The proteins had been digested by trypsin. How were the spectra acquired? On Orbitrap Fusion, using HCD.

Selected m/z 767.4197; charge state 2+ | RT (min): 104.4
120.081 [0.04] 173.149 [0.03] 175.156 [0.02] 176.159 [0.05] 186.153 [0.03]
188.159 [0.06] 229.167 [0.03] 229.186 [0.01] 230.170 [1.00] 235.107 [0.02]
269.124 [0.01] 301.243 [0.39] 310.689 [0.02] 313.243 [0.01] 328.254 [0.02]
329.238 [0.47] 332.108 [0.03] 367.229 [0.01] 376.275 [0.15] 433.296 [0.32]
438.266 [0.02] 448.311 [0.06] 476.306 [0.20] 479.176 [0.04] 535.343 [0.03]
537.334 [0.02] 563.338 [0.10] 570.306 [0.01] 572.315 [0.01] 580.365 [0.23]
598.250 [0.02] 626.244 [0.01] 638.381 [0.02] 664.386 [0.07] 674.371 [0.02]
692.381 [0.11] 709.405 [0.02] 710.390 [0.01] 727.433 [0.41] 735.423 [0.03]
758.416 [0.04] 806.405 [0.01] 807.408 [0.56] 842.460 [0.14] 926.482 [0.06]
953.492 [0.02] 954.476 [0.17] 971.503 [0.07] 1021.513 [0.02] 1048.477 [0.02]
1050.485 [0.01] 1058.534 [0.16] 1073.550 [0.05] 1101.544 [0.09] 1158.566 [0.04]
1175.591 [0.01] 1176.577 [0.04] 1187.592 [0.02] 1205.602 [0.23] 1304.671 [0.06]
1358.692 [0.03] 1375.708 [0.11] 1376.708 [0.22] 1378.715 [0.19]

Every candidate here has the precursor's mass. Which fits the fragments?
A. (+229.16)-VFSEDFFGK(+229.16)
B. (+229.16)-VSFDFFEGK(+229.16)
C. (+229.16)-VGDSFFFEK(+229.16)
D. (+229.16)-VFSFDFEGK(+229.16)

(+229.16)-VFSEDFFGK(+229.16), listed as A.

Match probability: 99%
Assigned peaks:
imm(F)	120.081
whole tag	230.170
internal FS	235.107
a(1)	301.243
b(1)	329.238
internal SED	332.108
y(1)	376.275
y(2)	433.296
a(2)	448.311
b(2)	476.306
internal FSED	479.176
a(3)	535.343
b(3)	563.338
y(3)	580.365
a(4)	664.386
b(4)-H2O	674.371
b(4)	692.381
y(4)	727.433
prec-H2O^2	758.416
b(5)	807.408
y(5)	842.460
a(6)	926.482
y(6)-H2O	953.492
b(6)	954.476
y(6)	971.503
y(7)	1058.534
a(7)	1073.550
b(7)	1101.544
b(8)	1158.566
y(8)-H2O	1187.592
y(8)	1205.602